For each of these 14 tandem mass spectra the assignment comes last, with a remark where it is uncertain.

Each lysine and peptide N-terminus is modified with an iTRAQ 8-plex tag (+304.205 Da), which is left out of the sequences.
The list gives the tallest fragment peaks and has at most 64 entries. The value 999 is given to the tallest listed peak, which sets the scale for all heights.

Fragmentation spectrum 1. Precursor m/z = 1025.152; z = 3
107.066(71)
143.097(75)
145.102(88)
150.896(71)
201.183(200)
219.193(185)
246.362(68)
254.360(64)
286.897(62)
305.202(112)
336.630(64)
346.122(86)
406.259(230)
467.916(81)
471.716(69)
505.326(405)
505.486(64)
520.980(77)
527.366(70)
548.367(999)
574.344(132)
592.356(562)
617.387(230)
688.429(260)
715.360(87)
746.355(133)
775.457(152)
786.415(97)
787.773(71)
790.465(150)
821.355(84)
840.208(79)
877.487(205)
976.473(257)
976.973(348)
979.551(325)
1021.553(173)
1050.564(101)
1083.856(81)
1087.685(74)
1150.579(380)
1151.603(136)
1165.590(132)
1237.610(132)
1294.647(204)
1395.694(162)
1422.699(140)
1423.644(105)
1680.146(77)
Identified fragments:
- y2 +PK, 548.367
- y3 +S(+79.97), 715.360
- y4 +A, 786.415
- b1 +T, 406.259
- b2 +V, 505.326
- b3 +S, 592.356
- b5 +PT, 790.465
- b6 +S, 877.487
- b8 +GS, 1021.553
- b9 +E, 1150.579
- b10 +S, 1237.610
- b11 +G, 1294.647
- b12 +Q, 1422.699
- y3-H3PO4, 617.387
- y4-H3PO4, 688.429
- y5-H3PO4, 775.457
- y7-H3PO4, 979.551
- y8-H3PO4, 1050.564
- y9-H3PO4, 1165.590
- y11-H3PO4, 1395.694
- b3-H2O, 574.344
- int. TED, 346.122
Sequences that fit:
1. TVSPTSGSESGQSATEDAGFSAS(+79.97)PK (0.99)
Share of listed intensity explained: 65%
Order not shown by the fragments: P4-T5, G7-S8, S13-S21, P24-K25

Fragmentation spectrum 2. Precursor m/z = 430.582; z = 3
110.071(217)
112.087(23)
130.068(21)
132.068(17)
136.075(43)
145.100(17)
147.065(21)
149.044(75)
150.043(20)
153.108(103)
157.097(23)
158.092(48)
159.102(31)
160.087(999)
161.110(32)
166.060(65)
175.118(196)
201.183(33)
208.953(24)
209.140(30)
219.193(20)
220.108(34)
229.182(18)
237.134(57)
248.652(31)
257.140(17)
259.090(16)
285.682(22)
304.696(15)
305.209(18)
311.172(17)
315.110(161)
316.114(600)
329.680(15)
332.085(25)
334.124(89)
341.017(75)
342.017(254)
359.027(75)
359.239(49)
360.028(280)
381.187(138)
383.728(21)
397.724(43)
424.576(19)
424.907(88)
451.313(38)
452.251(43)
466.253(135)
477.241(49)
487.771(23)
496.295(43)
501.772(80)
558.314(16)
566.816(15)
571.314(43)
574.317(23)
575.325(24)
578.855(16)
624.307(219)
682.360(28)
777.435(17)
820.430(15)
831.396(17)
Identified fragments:
- y1 +R, 175.118
- y3 +AL, 359.239
- y4 +H, 496.295
- y4 2+, 248.652
- y6 +GE, 682.360
- b2 2+ +FR, 304.696
- b4 2+ +GE, 397.724
- b5 2+ +H, 466.253
- b6 2+ +A, 501.772
- b7 2+ +L, 558.314
- y1-NH3, 158.092
- prec-H2O 3+, 424.576
- prec-NH3 3+, 424.907
- immonium H, 110.071
- immonium R-NH3, 112.087
- cleaved tag, 305.209
Sequences that fit:
1. FRGEHALR (0.98)
Share of listed intensity explained: 21%
Order not shown by the fragments: F1-R2, G3-E4

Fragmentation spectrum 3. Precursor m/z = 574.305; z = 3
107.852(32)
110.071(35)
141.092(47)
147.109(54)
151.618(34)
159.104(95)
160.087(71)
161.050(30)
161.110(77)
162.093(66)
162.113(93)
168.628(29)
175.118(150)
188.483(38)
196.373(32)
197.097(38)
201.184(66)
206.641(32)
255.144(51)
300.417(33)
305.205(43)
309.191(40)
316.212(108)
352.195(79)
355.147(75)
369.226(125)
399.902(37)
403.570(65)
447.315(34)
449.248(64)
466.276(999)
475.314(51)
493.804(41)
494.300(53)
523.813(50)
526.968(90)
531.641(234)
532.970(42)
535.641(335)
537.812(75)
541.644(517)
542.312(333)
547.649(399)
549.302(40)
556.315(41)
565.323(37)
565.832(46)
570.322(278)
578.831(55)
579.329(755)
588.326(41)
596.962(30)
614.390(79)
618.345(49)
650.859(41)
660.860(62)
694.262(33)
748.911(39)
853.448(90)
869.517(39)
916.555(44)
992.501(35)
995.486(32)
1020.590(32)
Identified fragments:
- y1 +R, 175.118
- y3 +PP, 369.226
- y4 +P, 466.276
- b2 +GL, 475.314
- b3 2+ +R, 316.212
- b7 2+, 494.300
- b8 2+ +S, 537.812
- y2-NH3, 255.144
- y3-NH3, 352.195
- y4-NH3, 449.248
- b3-NH3, 614.390
- b6-NH3, 869.517
- b9-H3PO4 2+, 579.329
- prec-H3PO4 3+, 541.644
Sequences that fit:
1. GLRPASTST(+79.97)PPPR (0.98)
Share of listed intensity explained: 46%
Order not shown by the fragments: G1-L2, P4-T7

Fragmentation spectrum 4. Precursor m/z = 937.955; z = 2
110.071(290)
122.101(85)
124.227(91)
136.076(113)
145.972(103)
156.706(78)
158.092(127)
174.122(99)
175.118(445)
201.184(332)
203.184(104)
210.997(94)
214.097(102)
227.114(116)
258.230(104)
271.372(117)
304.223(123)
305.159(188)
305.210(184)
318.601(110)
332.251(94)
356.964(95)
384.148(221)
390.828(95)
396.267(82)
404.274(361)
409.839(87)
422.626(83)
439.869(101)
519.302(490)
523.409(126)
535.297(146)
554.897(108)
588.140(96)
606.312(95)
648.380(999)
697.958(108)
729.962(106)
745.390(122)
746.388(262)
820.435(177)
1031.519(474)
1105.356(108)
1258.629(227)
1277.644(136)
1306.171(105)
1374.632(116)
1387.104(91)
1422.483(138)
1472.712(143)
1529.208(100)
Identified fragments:
- y1 +R, 175.118
- y5, 535.297
- y6 +L, 648.380
- y8 +GD, 820.435
- y10 +PN, 1031.519
- b1 +V, 404.274
- b2 +D, 519.302
- y1-NH3, 158.092
- y2-NH3, 305.159
- y7-H2O, 745.390
- y13-H3PO4, 1258.629
- b5-H3PO4, 746.388
- int. PNGD, 384.148
- cleaved tag, 305.210
Sequences that fit:
1. VDSGT(+79.97)PNGDLGGVFR (0.85)
2. VDS(+79.97)GTPNGDLGGVFR (0.05)
The peaks do not settle the modification site.
Share of listed intensity explained: 51%
Order not shown by the fragments: S3-T5, P6-N7, G8-D9, G11-F14

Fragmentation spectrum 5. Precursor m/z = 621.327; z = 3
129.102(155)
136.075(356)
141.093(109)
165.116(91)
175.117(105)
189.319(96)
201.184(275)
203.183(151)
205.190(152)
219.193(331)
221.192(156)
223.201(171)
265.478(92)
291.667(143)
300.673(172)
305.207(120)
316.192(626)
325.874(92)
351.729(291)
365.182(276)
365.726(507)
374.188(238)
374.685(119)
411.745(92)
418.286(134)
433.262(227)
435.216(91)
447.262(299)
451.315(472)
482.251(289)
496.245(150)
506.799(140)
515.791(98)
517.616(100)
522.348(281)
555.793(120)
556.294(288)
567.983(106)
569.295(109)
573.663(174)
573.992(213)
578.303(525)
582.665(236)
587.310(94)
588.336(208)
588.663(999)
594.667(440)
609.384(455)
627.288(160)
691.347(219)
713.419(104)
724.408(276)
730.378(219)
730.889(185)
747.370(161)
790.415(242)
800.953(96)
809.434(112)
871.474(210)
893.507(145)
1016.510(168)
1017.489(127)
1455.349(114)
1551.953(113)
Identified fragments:
- y1 +K, 451.315
- y2 +A, 522.348
- y3 +S, 609.384
- y4 +D, 724.408
- y5 +F, 871.474
- b3 2+ +RTS(+79.97), 365.182
- b5 2+ +VY, 496.245
- b7 2+ +FD, 627.288
- y6-H2O, 1016.510
- b3-H3PO4 2+, 316.192
- b4-H3PO4 2+, 365.726
- b5-H3PO4, 893.507
- b5-H3PO4 2+, 447.262
- b7-H3PO4 2+, 578.303
- prec-H3PO4 3+, 588.663
- immonium Y, 136.075
Sequences that fit:
1. RTS(+79.97)VYFDSAK (0.90)
2. RT(+79.97)SVYFDSAK (0.05)
The peaks do not settle the modification site.
Share of listed intensity explained: 43%
Order not shown by the fragments: R1-S3, V4-Y5

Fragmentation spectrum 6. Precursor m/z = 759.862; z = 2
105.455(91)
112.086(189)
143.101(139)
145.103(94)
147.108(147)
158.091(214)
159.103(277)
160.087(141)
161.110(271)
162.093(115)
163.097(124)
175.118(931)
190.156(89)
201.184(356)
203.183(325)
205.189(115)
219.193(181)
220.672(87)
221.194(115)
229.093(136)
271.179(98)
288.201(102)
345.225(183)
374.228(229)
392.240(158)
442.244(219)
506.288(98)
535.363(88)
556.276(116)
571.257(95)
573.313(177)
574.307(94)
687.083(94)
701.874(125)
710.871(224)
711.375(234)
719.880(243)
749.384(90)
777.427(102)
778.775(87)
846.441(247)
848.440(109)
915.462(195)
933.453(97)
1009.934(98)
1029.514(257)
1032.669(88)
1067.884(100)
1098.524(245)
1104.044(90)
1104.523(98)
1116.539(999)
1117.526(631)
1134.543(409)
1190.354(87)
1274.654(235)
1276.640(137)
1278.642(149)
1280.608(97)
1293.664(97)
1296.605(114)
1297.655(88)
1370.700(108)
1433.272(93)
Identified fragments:
- y1 +R, 175.118
- y2 +L, 288.201
- y3 +G, 345.225
- y5 +NN, 573.313
- y8 +SSV, 846.441
- b1 +S, 392.240
- b2 +N, 506.288
- y1-NH3, 158.091
- y2-NH3, 271.179
- y4-NH3, 442.244
- y5-NH3, 556.276
- y9-H3PO4, 915.462
- y10-H3PO4, 1029.514
- b5-H3PO4, 749.384
- b6-H3PO4, 848.440
- prec-H3PO4 2+, 710.871
- immonium R-NH3, 112.086
- prec-H3PO4 2+ 13C, 711.375
Sequences that fit:
1. SNS(+79.97)SSVNNGLR (0.90)
Share of listed intensity explained: 32%
Order not shown by the fragments: S4-V6

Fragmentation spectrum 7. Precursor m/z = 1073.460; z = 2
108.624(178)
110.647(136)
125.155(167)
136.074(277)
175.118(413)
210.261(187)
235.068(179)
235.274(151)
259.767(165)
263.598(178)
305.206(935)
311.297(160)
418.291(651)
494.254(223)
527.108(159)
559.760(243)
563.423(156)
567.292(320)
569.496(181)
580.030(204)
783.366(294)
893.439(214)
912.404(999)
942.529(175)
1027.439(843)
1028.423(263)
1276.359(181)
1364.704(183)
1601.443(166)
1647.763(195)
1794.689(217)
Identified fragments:
- y1 +R, 175.118
- y5, 567.292
- y7 +SE, 783.366
- y8 +E, 912.404
- y9 +D, 1027.439
- b1 +L, 418.291
- immonium Y, 136.074
Sequences that fit:
1. LSS(+79.97)GSTSDDESEYAASR (0.30)
2. LSSGS(+79.97)TSDDESEYAASR (0.25)
3. LSSGSTS(+79.97)DDESEYAASR (0.15)
4. LSSGST(+79.97)SDDESEYAASR (0.10)
The peaks do not settle the modification site.

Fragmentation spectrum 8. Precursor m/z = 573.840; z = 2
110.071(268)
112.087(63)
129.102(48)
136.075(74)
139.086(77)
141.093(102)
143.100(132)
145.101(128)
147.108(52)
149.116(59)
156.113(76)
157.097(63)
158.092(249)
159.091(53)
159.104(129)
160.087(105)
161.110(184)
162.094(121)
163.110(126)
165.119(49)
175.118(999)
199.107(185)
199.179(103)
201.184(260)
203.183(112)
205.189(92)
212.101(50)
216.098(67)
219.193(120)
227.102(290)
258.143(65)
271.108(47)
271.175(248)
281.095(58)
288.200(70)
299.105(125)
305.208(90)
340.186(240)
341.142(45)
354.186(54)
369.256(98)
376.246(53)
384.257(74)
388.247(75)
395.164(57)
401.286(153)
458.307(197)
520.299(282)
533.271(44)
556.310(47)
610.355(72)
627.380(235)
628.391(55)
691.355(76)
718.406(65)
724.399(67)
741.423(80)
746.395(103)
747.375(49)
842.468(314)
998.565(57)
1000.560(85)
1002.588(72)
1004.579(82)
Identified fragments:
- y1 +R, 175.118
- y2 +I, 288.200
- y3 +L, 401.286
- y5 +PE, 627.380
- y6 +N, 741.423
- b2 +TN, 520.299
- b4 +PE, 746.395
- y1-NH3, 158.092
- y2-NH3, 271.175
- y3-NH3, 384.257
- y5-NH3, 610.355
- y6-NH3, 724.399
- int. PEL, 340.186
- int. NPE, 341.142
- immonium R-NH3, 112.087
Sequences that fit:
1. TNPELIR (0.80)

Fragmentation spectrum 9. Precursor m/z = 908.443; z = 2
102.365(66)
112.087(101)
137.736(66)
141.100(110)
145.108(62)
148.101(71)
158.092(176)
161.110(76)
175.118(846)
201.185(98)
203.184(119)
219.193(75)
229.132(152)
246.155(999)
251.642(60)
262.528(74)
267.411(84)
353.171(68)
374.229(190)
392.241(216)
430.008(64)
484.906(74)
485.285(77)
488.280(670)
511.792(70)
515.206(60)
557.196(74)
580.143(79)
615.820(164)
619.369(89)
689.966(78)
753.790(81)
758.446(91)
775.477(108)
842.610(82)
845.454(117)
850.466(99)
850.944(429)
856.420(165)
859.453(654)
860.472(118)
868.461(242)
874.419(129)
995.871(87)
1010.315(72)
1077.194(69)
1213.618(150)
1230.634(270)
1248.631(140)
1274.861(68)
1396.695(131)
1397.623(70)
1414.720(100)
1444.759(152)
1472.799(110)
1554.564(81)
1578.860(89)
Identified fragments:
- y1 +R, 175.118
- y2 +A, 246.155
- y4 +LE, 488.280
- y8, 874.419
- b1 +S, 392.241
- b3 +LN, 619.369
- y1-NH3, 158.092
- b4-NH3, 758.446
- b9-H3PO4, 1230.634
- b9-H3PO4 2+, 615.820
- prec-H3PO4 2+, 859.453
- immonium R-NH3, 112.087
Sequences that fit:
1. SLNRS(+79.97)PSSDLEAR (0.90)
Share of listed intensity explained: 48%
Order not shown by the fragments: L2-N3, R4-S5, P6-D9, L10-E11

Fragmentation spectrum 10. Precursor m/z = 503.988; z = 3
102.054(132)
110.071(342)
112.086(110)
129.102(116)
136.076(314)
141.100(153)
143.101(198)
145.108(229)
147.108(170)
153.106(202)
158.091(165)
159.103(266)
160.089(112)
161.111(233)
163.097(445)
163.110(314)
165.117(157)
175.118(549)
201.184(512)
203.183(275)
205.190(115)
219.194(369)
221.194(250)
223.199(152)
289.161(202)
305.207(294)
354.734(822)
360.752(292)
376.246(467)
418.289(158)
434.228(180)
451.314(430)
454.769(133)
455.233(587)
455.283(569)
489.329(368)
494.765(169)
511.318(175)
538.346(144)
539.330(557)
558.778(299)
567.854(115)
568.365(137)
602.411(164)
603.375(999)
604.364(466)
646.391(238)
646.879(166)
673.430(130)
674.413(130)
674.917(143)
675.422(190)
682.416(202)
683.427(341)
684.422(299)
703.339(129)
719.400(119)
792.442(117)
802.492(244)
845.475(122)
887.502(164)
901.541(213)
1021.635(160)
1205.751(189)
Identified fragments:
- y1 +K, 451.314
- y3 2+ +TR, 354.734
- y5 2+ +AE, 454.769
- y6 +L, 1021.635
- y6 2+, 511.318
- y7 2+ +I, 567.854
- b1 +A, 376.246
- b2 +I, 489.329
- b3 +L, 602.411
- b5 +AE, 802.492
- immonium E, 102.054
- immonium R-NH3, 112.086
- cleaved tag, 305.207
Sequences that fit:
1. AILAETRK (0.65)

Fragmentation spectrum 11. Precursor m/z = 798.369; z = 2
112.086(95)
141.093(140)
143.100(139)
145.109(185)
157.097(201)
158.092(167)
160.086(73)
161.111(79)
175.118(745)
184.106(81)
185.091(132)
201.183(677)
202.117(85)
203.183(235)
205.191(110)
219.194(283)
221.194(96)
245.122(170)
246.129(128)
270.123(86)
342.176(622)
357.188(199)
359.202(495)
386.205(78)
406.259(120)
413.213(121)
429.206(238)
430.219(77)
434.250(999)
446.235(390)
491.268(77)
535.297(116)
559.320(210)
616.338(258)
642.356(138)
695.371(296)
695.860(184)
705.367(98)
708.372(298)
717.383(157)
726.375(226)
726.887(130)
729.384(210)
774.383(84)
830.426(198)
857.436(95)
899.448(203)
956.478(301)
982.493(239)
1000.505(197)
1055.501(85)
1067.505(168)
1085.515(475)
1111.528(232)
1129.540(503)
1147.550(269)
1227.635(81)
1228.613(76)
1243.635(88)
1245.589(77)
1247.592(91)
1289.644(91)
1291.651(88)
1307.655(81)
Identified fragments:
- y1 +R, 175.118
- y3 +PS, 359.202
- y4 +S, 446.235
- y5 +I, 559.320
- b1 +E, 434.250
- b2 +T, 535.297
- y1-NH3, 158.092
- y2-NH3, 245.122
- y3-NH3, 342.176
- y4-NH3, 429.206
- y6-CH4SO, 642.356
- y7-CH4SO, 729.384
- b4-H3PO4, 705.367
- a1, 406.259
- immonium R-NH3, 112.086
Sequences that fit:
1. ETS(+79.97)TSM(+15.99)ISPSR (0.45)
2. ETST(+79.97)SM(+15.99)ISPSR (0.20)
3. ETSTS(+79.97)M(+15.99)ISPSR (0.20)
The peaks do not settle the modification site.

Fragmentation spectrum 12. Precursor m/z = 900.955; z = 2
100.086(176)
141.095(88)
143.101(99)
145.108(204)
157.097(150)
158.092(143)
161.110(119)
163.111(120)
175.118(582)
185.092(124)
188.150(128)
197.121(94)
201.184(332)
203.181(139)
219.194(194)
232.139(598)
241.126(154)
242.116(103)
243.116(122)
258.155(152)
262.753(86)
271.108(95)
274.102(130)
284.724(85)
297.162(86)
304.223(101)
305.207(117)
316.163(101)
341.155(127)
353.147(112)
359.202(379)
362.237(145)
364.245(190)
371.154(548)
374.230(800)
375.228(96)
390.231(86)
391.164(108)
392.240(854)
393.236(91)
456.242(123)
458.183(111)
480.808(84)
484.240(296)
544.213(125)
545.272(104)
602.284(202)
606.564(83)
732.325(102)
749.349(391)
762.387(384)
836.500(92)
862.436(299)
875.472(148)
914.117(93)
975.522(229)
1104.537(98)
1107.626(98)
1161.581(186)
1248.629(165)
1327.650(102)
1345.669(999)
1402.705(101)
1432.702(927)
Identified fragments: no assignments
Sequences that fit: no peptide assigned

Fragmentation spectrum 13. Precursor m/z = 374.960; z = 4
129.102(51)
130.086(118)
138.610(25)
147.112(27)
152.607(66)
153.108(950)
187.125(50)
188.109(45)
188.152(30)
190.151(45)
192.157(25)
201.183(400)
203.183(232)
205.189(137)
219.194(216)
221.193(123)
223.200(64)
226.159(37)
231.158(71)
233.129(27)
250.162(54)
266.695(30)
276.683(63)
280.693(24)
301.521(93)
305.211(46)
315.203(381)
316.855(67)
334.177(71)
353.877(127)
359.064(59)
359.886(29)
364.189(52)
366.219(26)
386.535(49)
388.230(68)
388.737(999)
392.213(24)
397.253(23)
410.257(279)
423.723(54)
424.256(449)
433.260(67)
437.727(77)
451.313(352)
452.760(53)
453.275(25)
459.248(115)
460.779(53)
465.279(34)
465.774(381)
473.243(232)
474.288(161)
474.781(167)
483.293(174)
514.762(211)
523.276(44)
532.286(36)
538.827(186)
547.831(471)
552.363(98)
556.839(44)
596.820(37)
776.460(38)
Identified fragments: no assignments
Sequences that fit: no peptide assigned

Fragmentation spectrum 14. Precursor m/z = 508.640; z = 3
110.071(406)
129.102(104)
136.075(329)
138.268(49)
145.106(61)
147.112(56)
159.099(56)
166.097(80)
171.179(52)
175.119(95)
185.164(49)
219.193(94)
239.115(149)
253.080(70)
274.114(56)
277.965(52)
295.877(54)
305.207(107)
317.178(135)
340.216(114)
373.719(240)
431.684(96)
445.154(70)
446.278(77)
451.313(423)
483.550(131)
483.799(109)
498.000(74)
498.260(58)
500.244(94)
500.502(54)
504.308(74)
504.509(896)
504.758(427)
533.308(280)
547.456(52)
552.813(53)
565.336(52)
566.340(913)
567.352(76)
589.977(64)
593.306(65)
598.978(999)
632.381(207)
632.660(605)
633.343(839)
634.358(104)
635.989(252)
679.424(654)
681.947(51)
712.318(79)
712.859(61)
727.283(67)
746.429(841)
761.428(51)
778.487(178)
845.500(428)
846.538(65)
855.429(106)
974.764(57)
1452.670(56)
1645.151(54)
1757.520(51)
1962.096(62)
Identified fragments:
- y1 +K, 451.313
- y2 +D, 566.340
- y3 +L, 679.424
- y3 2+, 340.216
- y4 +V, 778.487
- b3 +GAA, 504.308
- b4 +E, 633.343
- b5 +I, 746.429
- b6 +V, 845.500
Sequences that fit:
1. GAAEIVLDK (0.75)

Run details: Organism: Phaeodactylum tricornutum. Proteins were cut into peptides with trypsin. Mass spectrometer: LTQ Orbitrap Velos.